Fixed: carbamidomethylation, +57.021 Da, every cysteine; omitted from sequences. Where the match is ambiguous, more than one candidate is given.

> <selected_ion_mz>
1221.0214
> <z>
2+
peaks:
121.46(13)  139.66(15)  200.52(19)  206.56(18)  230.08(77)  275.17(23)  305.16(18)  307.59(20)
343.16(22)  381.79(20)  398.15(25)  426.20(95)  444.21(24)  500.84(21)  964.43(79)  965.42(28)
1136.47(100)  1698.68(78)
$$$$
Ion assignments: 1136.47 y11; 426.20 b4-18; 964.43 y9; 1698.68 y16; 230.08 b2; 444.21 b4; 275.17 y2; 343.16 b3
Assignment: DNLTLWTSDMQGDGESGETEQK [strong, 90%]
Chemical formula: C99H153N27O43S
Monoisotopic mass: 2440.0336 Da
Mass error: -2.2 ppm
Intensity explained: 72%
Backbone bonds with an ion: 7 of 21
Observed mass: 2440.028 Da
Stretches of unproven order: D1-N2, L5-W6, T7-Q11, G12-D13, G14-E20, Q21-K22

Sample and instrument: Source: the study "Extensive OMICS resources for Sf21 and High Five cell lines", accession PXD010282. Organisms in this study: Spodoptera frugiperda and Trichoplusia ni. Sample conditions: strain: High Five; material: cells; extract: tryptic peptides, high pH reversed-phase prefractionated; method: MaxQuant Andromeda peak list, HCD FTMS. Digested with trypsin. Note that fragments of known charge are reported as if singly charged.